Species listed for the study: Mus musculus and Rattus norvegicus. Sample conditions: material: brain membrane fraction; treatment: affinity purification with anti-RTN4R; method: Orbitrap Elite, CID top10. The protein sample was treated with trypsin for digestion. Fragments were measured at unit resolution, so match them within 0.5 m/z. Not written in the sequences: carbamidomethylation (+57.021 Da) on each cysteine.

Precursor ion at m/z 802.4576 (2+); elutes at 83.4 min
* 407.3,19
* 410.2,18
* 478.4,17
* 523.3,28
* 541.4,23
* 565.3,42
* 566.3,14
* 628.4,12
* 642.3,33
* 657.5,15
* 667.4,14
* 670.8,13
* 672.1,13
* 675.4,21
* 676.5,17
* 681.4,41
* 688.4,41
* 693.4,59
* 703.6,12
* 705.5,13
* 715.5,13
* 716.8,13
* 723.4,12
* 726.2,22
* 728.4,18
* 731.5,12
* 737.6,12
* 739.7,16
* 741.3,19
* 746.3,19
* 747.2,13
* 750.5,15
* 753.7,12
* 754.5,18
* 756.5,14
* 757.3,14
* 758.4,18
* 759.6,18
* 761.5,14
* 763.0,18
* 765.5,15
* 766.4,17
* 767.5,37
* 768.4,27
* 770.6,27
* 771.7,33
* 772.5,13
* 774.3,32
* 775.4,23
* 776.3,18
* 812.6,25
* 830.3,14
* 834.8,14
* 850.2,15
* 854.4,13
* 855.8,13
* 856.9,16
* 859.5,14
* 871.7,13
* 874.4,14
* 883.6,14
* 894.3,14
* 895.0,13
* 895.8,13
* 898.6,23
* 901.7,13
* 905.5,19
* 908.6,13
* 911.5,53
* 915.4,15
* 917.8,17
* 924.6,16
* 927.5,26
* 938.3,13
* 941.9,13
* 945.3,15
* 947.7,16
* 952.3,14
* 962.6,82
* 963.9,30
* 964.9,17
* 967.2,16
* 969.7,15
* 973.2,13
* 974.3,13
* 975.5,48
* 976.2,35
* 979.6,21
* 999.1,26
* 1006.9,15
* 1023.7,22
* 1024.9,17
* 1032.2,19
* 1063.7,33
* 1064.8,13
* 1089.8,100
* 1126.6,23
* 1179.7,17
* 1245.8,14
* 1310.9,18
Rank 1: [Formyl]-QIASLTGLVQSALFK, strong
PTMs: formylation on the N-terminus; Elemental formula: C73H122N18O22; Precursor mass error: +1.6 ppm; Observed mass: 1602.901 Da
Fragment ions: 407.3 (y3), 410.2 (b4-H2O), 478.4 (y4), 523.3 (b5-H2O), 541.4 (b5), 565.3 (y5), 566.3 (y5 13C), 642.3 (b6), 675.4 (y6-H2O), 681.4 (b7-H2O), 693.4 (y6), 905.5 (y8), 911.5 (b9), 962.6 (y9), 1063.7 (y10), 1064.8 (y10 13C), 1126.6 (b11)